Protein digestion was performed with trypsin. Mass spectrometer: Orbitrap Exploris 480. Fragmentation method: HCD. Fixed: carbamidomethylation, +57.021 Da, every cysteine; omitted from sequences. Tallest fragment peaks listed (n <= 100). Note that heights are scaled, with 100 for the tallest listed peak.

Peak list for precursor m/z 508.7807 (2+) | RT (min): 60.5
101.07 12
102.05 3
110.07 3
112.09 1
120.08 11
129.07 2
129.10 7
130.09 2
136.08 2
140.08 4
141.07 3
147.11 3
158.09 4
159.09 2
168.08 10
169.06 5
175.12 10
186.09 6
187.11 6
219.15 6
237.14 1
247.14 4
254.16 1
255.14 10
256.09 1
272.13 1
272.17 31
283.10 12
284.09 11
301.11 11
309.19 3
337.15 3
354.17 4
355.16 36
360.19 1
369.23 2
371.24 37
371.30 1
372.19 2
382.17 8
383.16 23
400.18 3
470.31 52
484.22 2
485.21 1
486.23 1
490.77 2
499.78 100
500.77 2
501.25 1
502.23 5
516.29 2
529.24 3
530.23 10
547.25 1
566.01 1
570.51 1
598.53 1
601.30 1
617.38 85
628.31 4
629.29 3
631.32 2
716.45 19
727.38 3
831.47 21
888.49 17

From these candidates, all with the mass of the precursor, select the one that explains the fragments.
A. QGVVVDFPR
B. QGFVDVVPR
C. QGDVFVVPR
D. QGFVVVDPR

C fits best.

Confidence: 0.99
Assigned peaks: 101.07 = a1; 112.09 = immonium R-NH3; 120.08 = immonium F; 158.09 = a2; 168.08 = b2-H2O; 169.06 = b2-NH3; 175.12 = y1; 186.09 = b2; 219.15 = int. VF-CO; 247.14 = int. VF; 254.16 = y2-H2O; 255.14 = y2-NH3; 272.17 = y2; 283.10 = b3-H2O; 284.09 = b3-NH3; 301.11 = b3; 309.19 = y5^2; 371.24 = y3; 372.19 = a4; 382.17 = b4-H2O; 383.16 = b4-NH3; 400.18 = b4; 470.31 = y4; 499.78 = precursor-H2O^2; 529.24 = b5-H2O; 530.23 = b5-NH3; 547.25 = b5; 617.38 = y5; 628.31 = b6-H2O; 629.29 = b6-NH3; 716.45 = y6; 727.38 = b7-H2O; 831.47 = y7; 888.49 = y8